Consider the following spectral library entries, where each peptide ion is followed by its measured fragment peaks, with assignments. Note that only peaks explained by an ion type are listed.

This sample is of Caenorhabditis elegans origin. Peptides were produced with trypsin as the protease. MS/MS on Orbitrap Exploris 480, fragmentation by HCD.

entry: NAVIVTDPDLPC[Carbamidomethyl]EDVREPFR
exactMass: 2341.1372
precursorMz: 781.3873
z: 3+
peakList:
  158.0918: 164  # a2
  175.1183: 57  # y1
  186.0861: 347  # b2
  257.1581: 66  # a3
  268.1308: 40  # b3-NH3
  285.1542: 595  # b3
  398.2374: 152  # b4
  419.2349: 44  # y3
  502.1556: 33  # internal PC[Carbamidomethyl]ED
  652.8024: 56  # y10++
  653.2993: 56  # y10++ isotope
  709.3482: 345  # y11++
  803.4518: 102  # y6
  815.3856: 1000  # y13++
  872.8999: 96  # y14++
  923.4188: 227  # y15++
  972.9559: 338  # y16++
  1029.5044: 327  # y17++
  1079.0491: 55  # y18++
Conf.: near certain, 99%

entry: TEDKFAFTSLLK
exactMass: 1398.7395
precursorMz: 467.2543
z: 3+
peakList:
  120.0802: 1000  # immonium F
  129.1015: 764  # y1-H2O
  130.0855: 218  # y1-NH3
  147.1122: 352  # y1
  203.1020: 390  # a2
  231.0967: 153  # b2
  260.1957: 202  # y2
  460.3127: 224  # y4
  527.8153: 121  # y9++
  561.3562: 328  # y5
  708.4254: 223  # y6
  779.4622: 122  # y7
Conf.: near certain, 99%

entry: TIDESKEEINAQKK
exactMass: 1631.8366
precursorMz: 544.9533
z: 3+
peakList:
  129.1015: 327  # y1-H2O
  130.0853: 59  # y1-NH3
  147.1120: 141  # y1
  187.1429: 1000  # a2
  215.1375: 220  # b2
  216.1334: 67  # internal SK
  217.0815: 35  # internal ES
  243.1324: 62  # internal EI
  245.0755: 47  # internal DE
  275.2066: 62  # y2
  587.8216: 122  # y10++
  643.3388: 46  # y11-H2O++
  652.3412: 78  # y11++
  700.8472: 65  # y12-H2O++
  709.8550: 663  # y12++
  766.3983: 50  # y13++
  830.4681: 54  # y7
  959.5077: 111  # y8
Conf.: near certain, 99%

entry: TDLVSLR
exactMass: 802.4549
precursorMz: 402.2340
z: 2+
peakList:
  158.0909: 43  # y1-NH3
  159.1118: 374  # internal VS-CO
  173.1267: 56  # internal SL-CO
  175.1179: 333  # y1
  176.1191: 18  # y1 isotope
  185.1632: 99  # internal LV-CO
  187.1059: 62  # internal VS
  189.0858: 389  # a2
  201.1222: 111  # internal SL
  213.1571: 51  # internal LV
  217.0806: 550  # b2
  229.1156: 28  # internal DL
  271.1743: 33  # y2-NH3
  288.2004: 44  # y2
  312.1514: 38  # b3-H2O
  330.1638: 144  # b3
  358.2054: 71  # y3-NH3
  375.2327: 705  # y3
  456.2899: 21  # y4-H2O
  457.2734: 42  # y4-NH3
  474.3003: 844  # y4
  569.3683: 19  # y5-H2O
  570.3629: 34  # y5-NH3
  587.3836: 1000  # y5
  684.3938: 29  # y6-H2O
  702.4105: 374  # y6
Conf.: near certain, 99%

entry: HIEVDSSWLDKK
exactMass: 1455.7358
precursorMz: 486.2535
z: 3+
peakList:
  129.1017: 771  # y1-H2O
  130.0854: 177  # y1-NH3
  147.1125: 243  # y1
  159.0910: 1000  # immonium W
  215.1377: 86  # internal IE-CO
  223.1554: 247  # a2
  243.1323: 131  # internal IE
  244.1294: 167  # internal DK
  251.1496: 358  # b2
  275.2052: 481  # y2
  362.1819: 100  # b3-H2O
  380.1917: 236  # b3
  390.2326: 247  # y3
  479.2634: 223  # b4
  503.3159: 466  # y4
  594.2834: 397  # b5
  663.3046: 186  # b6-H2O
  681.3124: 176  # b6
  689.3989: 320  # y5
  750.3427: 158  # b7-H2O
  768.3455: 132  # b7
  776.4312: 115  # y6
Conf.: near certain, 99%